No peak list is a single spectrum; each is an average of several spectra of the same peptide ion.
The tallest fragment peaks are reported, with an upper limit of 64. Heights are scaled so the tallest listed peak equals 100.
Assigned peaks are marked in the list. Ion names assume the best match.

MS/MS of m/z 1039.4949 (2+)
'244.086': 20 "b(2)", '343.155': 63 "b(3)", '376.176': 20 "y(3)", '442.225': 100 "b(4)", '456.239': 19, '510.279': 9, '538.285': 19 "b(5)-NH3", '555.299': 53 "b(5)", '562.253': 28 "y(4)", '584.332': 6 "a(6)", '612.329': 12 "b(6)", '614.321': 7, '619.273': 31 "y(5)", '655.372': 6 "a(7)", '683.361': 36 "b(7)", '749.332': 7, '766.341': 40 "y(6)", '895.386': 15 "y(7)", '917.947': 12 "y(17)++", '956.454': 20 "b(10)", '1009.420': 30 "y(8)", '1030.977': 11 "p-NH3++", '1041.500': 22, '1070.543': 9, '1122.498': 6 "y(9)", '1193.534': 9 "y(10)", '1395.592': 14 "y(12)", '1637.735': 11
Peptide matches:
* NEVVLGASDAINEFGWDNK (0.99)
Calculated monoisotopic mass: 2076.9752 Da
Order taken from the database: N1-E2, S8-D9, D17-K19

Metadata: Sample: Zea mays. Ion dissociation was performed by CID.